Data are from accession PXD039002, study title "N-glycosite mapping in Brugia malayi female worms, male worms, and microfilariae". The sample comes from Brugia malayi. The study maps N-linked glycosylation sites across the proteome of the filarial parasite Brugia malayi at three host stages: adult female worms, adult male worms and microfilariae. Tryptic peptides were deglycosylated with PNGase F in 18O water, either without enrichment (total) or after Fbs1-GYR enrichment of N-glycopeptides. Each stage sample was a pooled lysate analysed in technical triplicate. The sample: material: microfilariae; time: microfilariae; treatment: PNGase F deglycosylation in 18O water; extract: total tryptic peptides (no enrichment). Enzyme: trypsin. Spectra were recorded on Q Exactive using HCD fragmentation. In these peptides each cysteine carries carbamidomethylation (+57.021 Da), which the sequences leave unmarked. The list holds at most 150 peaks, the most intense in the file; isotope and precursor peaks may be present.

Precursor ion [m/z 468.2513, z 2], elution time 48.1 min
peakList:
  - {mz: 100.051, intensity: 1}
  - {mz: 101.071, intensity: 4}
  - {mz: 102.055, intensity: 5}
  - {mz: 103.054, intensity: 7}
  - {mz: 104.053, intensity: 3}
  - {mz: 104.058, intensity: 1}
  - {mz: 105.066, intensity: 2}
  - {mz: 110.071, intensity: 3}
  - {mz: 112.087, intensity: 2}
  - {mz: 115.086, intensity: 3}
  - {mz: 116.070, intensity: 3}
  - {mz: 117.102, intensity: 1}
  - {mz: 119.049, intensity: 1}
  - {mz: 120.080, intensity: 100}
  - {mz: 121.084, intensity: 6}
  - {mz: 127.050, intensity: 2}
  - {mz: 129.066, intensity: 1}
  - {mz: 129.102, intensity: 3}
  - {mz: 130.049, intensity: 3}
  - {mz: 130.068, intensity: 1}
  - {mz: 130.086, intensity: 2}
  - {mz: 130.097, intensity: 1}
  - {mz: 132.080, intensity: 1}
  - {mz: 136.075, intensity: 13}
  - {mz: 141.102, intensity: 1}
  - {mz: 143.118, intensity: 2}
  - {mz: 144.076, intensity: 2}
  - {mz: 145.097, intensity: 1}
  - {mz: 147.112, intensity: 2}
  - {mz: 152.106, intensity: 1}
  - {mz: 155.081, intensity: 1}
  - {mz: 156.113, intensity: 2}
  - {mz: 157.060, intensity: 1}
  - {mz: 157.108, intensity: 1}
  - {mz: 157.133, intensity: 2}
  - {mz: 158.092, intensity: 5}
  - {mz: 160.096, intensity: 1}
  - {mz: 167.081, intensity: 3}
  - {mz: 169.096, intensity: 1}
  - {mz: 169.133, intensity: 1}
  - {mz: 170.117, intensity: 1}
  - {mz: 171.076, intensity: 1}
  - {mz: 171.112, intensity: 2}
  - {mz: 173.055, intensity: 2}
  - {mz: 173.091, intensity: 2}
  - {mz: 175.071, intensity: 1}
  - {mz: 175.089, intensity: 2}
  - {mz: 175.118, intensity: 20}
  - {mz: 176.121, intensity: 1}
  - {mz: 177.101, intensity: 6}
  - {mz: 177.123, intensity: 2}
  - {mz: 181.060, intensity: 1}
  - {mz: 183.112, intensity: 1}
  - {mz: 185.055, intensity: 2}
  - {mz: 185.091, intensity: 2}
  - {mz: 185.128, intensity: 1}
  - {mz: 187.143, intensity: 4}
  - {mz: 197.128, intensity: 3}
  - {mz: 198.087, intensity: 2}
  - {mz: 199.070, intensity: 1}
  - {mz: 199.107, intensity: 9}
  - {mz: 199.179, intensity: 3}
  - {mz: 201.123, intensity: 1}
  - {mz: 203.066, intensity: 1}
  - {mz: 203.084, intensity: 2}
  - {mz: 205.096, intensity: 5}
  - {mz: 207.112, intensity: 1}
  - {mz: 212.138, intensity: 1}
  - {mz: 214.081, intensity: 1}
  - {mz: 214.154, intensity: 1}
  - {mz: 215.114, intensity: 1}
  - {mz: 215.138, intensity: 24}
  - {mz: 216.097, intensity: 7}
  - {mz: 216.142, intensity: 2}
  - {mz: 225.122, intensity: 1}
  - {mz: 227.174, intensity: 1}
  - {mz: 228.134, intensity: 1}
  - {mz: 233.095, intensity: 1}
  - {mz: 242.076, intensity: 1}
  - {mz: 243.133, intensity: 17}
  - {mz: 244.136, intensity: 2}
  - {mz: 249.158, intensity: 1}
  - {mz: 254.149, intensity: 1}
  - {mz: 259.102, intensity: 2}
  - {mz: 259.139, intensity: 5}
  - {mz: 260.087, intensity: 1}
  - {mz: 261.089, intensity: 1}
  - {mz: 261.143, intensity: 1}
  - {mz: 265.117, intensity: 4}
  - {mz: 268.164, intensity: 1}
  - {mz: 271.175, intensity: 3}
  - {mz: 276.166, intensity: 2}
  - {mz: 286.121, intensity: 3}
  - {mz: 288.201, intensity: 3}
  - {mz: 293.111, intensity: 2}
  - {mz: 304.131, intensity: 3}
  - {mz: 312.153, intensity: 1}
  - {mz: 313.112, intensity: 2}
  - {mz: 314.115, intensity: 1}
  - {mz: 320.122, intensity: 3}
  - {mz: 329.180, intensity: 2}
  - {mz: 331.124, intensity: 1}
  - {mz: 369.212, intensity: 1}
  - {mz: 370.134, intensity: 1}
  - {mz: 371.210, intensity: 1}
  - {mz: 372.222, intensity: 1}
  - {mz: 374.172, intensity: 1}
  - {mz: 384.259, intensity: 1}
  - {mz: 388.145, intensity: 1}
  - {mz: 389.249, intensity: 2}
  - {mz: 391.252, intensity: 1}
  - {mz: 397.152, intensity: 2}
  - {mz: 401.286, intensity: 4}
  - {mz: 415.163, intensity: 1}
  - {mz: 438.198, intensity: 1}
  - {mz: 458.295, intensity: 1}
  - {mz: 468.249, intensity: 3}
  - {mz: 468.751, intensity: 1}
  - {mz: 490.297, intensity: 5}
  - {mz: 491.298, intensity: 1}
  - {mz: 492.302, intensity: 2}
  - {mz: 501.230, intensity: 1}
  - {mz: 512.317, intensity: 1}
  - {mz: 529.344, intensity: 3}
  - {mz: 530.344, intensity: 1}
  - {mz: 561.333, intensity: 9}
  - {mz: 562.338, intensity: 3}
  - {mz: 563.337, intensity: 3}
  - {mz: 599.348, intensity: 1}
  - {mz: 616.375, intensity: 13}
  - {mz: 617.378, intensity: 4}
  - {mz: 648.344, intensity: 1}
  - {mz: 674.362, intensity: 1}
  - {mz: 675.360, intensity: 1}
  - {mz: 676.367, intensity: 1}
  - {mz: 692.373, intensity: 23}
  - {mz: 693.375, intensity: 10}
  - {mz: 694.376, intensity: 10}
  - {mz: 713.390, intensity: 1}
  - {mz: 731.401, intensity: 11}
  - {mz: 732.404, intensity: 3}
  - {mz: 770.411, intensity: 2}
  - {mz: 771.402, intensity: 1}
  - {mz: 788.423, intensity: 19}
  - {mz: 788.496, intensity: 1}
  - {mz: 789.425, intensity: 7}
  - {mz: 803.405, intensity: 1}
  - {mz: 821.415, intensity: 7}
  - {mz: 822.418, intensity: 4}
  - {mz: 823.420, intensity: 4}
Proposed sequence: FGDSQLIR 0.99
Modified residues: none
Molecular formula: C41H66N12O13
Error: +0.9 ppm
Explained intensity: 47%
Backbone bonds with an ion: 7 of 7
Source protein: BMA-DDB-1, isoform e (Bma-ddb-1, A0A1P6C4B3)
Location: 331-338
Protein's organism: Brugia malayi
Precursor neutral mass: 934.488 Da
Residues the ladder does not order: none
Labelled peaks:
imm. F: 120.080
y1: 175.118
y7: 788.423
y5: 616.375
y6: 731.401
internal SQ: 216.097
y7 isotope: 789.425
imm. F isotope: 121.084
a2: 177.101
y1-17: 158.092
b2: 205.096
y3: 401.286
imm. Q: 101.071
y5 isotope: 617.378
y2: 288.201
y2-17: 271.175
y6 isotope: 732.404
internal LI-28: 199.179
precursor(2+): 468.249
y4: 529.344
b3: 320.122
internal GD: 173.055
imm. R-17: 112.087
y7-18: 770.411
internal SQL: 329.180
internal SQ-18: 198.087
internal DSQ-18: 313.112
internal DS-18: 185.055
y3-17: 384.259
internal GDS: 260.087
internal DS: 203.066
y7-17: 771.402
precursor(2+) isotope: 468.751
internal GDS-18: 242.076
y4-17: 512.317
internal LI: 227.174
internal DS-28: 175.071
y1 isotope: 176.121
y5-17: 599.348
internal DSQ: 331.124
y4 isotope: 530.344
internal GDSQ: 388.145
y6-18: 713.390
y1-18: 157.108